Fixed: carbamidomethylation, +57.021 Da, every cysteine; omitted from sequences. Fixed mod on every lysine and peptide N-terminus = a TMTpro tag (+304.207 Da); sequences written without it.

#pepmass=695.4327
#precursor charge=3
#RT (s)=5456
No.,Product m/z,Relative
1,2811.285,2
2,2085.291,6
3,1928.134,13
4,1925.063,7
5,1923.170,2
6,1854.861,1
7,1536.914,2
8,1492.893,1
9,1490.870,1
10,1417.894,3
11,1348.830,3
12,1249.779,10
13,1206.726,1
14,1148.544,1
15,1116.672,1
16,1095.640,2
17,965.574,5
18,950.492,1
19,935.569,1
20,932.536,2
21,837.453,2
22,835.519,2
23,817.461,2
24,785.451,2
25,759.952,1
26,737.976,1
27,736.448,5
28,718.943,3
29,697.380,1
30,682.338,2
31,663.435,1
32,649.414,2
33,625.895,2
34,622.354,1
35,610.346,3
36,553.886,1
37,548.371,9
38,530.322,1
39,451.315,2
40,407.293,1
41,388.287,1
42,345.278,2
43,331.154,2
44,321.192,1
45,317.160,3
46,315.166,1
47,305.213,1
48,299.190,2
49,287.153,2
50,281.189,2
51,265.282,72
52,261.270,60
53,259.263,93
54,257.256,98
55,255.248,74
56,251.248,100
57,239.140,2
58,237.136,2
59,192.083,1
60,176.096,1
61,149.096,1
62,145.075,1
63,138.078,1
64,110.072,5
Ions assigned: 451.315 = y1, 548.371 = y2, 649.414 = y3, 736.448 = y4, 835.519 = y5, 1249.779 = b6, 1348.830 = b7, 1536.914 = b9, 932.536 = y6-H2O, 759.952 = b9-H2O 2+, 305.213 = whole tag
Best candidate: IKGNLDVSTPK
Confidence: 0.90
Mass error: -2.9 ppm
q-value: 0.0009
Observed mass: 2083.276 Da
Order not shown by the fragments: I1-D6

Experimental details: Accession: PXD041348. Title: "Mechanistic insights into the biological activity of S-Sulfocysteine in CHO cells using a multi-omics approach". Origin (species): Cricetulus griseus. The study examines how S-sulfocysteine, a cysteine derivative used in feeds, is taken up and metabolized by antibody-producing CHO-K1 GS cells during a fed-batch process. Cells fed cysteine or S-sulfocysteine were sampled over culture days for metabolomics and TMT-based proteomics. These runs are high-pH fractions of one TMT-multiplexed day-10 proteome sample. The protease here was trypsin. Measurements were performed with timsTOF Pro as the instrument.